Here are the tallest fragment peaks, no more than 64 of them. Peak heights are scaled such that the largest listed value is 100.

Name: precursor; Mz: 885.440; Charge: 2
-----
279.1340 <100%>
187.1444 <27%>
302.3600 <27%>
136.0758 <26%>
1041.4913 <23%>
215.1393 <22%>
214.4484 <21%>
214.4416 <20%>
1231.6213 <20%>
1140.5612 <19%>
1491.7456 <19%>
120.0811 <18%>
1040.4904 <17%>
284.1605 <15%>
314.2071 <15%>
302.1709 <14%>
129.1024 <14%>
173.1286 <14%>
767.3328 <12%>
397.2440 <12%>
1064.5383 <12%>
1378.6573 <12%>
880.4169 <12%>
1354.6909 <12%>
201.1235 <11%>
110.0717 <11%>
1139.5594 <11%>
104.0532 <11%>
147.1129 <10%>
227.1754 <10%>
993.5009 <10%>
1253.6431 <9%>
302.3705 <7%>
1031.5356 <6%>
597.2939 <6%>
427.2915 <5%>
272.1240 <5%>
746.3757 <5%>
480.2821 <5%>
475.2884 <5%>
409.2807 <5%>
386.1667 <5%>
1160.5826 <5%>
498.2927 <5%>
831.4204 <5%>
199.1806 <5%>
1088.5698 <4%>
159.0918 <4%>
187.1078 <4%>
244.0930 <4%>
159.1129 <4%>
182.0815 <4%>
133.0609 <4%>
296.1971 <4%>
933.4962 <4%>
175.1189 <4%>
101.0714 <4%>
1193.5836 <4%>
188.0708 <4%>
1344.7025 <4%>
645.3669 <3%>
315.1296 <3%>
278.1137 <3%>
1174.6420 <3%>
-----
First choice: MPGHMNVLLAEANIPY - 99%
Calculated mass: 1768.8640 Da
Explained intensity: 35%
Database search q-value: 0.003
Marked peaks:
imm(M)	104.0532
imm(H)	110.0717
imm(Y)	136.0758
y1+	182.0815
int AEA	272.1240
y2+	279.1340
int EAN	315.1296
int AEAN	386.1667
b11++	597.2939
b14++	746.3757
b7+	767.3328
b8+	880.4169
b9+	993.5009
b10+	1064.5383
b11+	1193.5836
b13+	1378.6573
b14+	1491.7456

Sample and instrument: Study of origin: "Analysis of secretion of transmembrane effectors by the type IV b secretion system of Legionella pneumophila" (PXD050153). The sample is from Legionella pneumophila. Digestion enzyme: trypsin. Tandem mass spectra were obtained on Q Exactive by means of HCD fragmentation.